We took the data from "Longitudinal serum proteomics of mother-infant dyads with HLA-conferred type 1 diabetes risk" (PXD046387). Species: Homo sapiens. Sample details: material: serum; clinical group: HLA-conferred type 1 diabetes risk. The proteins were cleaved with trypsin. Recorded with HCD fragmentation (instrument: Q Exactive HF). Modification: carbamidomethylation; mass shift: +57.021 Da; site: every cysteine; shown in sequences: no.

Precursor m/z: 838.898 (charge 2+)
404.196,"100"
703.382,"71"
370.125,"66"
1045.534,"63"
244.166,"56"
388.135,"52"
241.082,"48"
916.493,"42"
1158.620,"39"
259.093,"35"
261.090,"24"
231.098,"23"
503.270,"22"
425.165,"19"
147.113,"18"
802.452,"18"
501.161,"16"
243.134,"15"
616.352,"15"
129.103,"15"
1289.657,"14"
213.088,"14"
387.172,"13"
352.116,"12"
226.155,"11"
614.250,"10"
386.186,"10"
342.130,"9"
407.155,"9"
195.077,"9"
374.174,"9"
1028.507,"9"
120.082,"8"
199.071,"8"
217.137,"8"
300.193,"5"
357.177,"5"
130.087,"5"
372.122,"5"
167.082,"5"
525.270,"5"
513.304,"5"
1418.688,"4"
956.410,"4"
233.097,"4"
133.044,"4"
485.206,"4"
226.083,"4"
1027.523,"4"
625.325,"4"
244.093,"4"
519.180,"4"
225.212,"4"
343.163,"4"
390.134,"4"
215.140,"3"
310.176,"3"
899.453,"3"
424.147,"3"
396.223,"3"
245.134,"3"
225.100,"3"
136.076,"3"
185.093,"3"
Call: EEEMLENVSLVCPK (confidence 99%)
Modified residues: only the fixed ones | Molecular formula: C70H117N17O26S2 | Calculated mass: 1675.7797 Da | Explained intensity: 87% | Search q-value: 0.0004 | From protein: Apolipoprotein B-100 (APOB, P04114) | Position in protein: 28-41 | Precursor neutral mass: 1675.781 Da | Order taken from the database: none
Fragment assignments: 147.113 -> y1 | 244.166 -> y2 | 404.196 -> y3 | 503.270 -> y4 | 616.352 -> y5 | 703.382 -> y6 | 802.452 -> y7 | 916.493 -> y8 | 1045.534 -> y9 | 1158.620 -> y10 | 1289.657 -> y11 | 1418.688 -> y12 | 259.093 -> b2 | 388.135 -> b3 | 519.180 -> b4 | 129.103 -> y1-H2O | 130.087 -> y1-NH3 | 226.155 -> y2-H2O | 386.186 -> y3-H2O | 387.172 -> y3-NH3 | 1027.523 -> y9-H2O | 1028.507 -> y9-NH3 | 241.082 -> b2-H2O | 370.125 -> b3-H2O | 501.161 -> b4-H2O | 614.250 -> b5-H2O | 956.410 -> b8-H2O | 231.098 -> a2 | 215.140 -> int LE-CO | 217.137 -> int ML-CO | 226.083 -> int EN-H2O | 233.097 -> int EM-CO | 243.134 -> int LE | 244.093 -> int EN | 245.134 -> int ML | 261.090 -> int EM | 300.193 -> int VSL | 343.163 -> int ENV | 357.177 -> int LEN | 372.122 -> int EEM-H2O | 374.174 -> int EML | 390.134 -> int EEM | 133.044 -> immonium C(cam)